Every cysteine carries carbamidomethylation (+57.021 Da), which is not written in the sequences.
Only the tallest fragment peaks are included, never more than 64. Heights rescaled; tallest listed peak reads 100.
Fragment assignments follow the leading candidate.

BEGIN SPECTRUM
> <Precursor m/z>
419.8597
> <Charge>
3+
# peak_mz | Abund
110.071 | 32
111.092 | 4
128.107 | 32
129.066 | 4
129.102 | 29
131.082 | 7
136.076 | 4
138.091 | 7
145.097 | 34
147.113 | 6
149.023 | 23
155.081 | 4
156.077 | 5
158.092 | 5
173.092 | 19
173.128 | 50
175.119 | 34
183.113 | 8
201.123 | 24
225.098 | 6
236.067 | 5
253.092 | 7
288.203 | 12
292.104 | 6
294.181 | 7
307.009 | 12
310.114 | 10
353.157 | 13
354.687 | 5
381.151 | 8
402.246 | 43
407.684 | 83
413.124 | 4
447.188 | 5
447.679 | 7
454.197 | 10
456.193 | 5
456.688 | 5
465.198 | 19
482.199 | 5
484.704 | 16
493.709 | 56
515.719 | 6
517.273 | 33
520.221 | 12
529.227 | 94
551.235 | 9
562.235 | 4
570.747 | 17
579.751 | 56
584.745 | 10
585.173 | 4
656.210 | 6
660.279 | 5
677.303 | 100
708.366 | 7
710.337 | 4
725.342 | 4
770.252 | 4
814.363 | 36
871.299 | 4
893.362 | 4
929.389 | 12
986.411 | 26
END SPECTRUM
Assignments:
Imm-H 110.07
internal-AG 129.07
internal-TA-CO 145.10
internal-TA-H2O 155.08
y1-NH3 158.09
internal-TA 173.09
a2 173.13
y1 175.12
b2-H2O 183.11
b2 201.12
internal-N[+0.9840]H-CO 225.10
internal-N[+0.9840]H 253.09
y2 288.20
internal-GN[+0.9840]H 310.11
y9 3+ 353.16
internal-AGN[+0.9840]H 381.15
y3 402.25
y6 2+ 407.68
internal-N[+0.9840]HC 413.12
y7-H2O 2+ 456.19
y7-NH3 2+ 456.69
y7 2+ 465.20
y8-H2O 2+ 484.70
y8 2+ 493.71
y4 517.27
y9-H2O 2+ 520.22
y9 2+ 529.23
y10-H2O 2+ 570.75
y10 2+ 579.75
y5-NH3 660.28
y5 677.30
y6 814.36
y7 929.39
y8 986.41
Candidate peptides:
- VTAGN[+0.9840]HCDNLR (very strong, 99%)
Modified residues: deamidation on N5
Calculated mass: 1256.5568 Da
Mass error: +0.4 ppm
Explained intensity: 78%
Bond coverage: 10 of 10
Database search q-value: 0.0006
Protein: Keratin, type II cuticular Hb2 (KRT82, Q9NSB4)
Location: 320-330
Residues the ladder does not order: none

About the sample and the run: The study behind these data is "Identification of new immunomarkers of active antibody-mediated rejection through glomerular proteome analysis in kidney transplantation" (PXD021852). Taxon: Homo sapiens. The sample: material: laser-microdissected glomeruli from FFPE kidney allograft biopsy. Peptides were generated by digestion with trypsin. MS/MS acquired on Orbitrap Fusion Lumos.